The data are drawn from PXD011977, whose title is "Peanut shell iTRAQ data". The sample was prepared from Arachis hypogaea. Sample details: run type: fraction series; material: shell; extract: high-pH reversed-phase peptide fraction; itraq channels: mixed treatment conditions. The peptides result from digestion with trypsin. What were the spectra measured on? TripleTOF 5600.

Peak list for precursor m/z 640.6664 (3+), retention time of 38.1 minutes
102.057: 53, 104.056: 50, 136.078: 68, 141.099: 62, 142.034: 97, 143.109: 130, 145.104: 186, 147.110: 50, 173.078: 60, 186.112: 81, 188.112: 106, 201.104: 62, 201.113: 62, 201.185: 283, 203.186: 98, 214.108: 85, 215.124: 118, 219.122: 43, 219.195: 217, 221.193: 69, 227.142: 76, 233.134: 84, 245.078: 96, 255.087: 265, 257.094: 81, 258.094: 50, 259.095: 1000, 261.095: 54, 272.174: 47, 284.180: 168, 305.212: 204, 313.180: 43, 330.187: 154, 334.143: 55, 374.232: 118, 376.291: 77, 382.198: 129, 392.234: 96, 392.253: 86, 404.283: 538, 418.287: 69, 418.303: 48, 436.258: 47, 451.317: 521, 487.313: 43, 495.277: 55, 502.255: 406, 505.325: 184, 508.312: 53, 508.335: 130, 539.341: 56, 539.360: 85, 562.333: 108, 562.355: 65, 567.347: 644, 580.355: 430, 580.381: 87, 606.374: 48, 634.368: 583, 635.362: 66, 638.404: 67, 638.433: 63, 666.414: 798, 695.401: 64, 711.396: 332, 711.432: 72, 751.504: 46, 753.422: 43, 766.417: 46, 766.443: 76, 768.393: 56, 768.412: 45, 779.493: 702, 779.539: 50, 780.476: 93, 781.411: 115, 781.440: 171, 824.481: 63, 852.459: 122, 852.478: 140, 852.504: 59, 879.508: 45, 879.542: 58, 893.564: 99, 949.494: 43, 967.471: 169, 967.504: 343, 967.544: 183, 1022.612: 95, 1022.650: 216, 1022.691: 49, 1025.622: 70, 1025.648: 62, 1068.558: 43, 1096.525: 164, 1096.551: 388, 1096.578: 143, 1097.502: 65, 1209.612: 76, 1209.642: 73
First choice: [iTRAQ8plex]-SLEFADELMEK[iTRAQ8plex]
Probability: 99%
PTMs: an iTRAQ 8-plex tag on the N-terminus and an iTRAQ 8-plex tag on K11
Monoisotopic mass: 1919.0171 Da
Mass error: -20.7 ppm
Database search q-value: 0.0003
From protein: Tetratricopeptide SHNi-TPR domain-containing protein (Ahy_B05g079494, A0A444Z9Z3)
Organism: Arachis hypogaea
Neutral mass: 1918.977 Da
Residues whose order the peaks leave open: S1-L2
Peak labels:
mz,ion
451.317,y1
580.355,y2
711.396,y3
824.481,y4
1068.558,y6
505.325,b2
634.368,b3
781.440,b4
852.478,b5
967.504,b6
1096.551,b7
1209.642,b8
562.355,y2-18
487.313,b2-18
949.494,b6-18
606.374,a3
305.212,whole tag